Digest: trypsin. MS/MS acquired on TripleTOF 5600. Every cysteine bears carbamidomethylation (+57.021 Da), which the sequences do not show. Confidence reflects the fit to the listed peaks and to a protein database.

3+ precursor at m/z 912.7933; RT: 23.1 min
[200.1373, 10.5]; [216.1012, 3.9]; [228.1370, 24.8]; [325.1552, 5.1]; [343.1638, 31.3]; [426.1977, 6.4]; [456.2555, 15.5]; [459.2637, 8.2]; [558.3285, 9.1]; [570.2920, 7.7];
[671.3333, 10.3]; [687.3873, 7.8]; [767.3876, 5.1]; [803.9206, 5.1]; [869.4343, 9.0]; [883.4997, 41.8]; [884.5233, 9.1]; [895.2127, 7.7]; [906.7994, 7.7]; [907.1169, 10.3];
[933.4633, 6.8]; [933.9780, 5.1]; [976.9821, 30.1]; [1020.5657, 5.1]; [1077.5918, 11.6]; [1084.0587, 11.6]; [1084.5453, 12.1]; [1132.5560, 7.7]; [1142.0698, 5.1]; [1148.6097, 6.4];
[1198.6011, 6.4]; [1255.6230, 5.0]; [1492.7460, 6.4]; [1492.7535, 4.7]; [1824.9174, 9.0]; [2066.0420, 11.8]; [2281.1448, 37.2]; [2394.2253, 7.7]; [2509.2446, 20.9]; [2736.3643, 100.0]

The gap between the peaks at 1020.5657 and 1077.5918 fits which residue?
The step is 57.0261; glycine (G) has residue mass 57.0215 and matches it.

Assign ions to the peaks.
ion	m/z
a2+	200.1373
b2+	228.1370
b3-H2O+	325.1552
b3+	343.1638
y4+	459.2637
y5+	558.3285
b5+	570.2920
b6+	671.3333
y6+	687.3873
b7-NH3+	767.3876
y8+	883.4997
precursor-H2O+++	906.7994
precursor-NH3+++	907.1169
y17++	933.4633
y18++	976.9821
y9+	1020.5657
y10+	1077.5918
y20++	1084.0587
y21-NH3++	1132.5560
y11+	1148.6097
y14+	1492.7535
y19+	2066.0420
y21+	2281.1448
y22+	2394.2253
y23+	2509.2446
precursor+	2736.3643

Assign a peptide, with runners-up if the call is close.
NLDINTLSEMLSEQAGHPVEVGNIR
P(correct): 0.99

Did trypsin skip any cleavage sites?
No missed cleavages.

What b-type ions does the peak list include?
b2, b3, b5 and b6.

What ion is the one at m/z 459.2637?
The identity of the m/z 459.2637 peak is y4+: the last 4 residues (GNIR), charge 1+.

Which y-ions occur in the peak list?
y4, y5, y6, y8, y9, y10, y11, y14, y17, y18, y19, y20, y21, y22 and y23.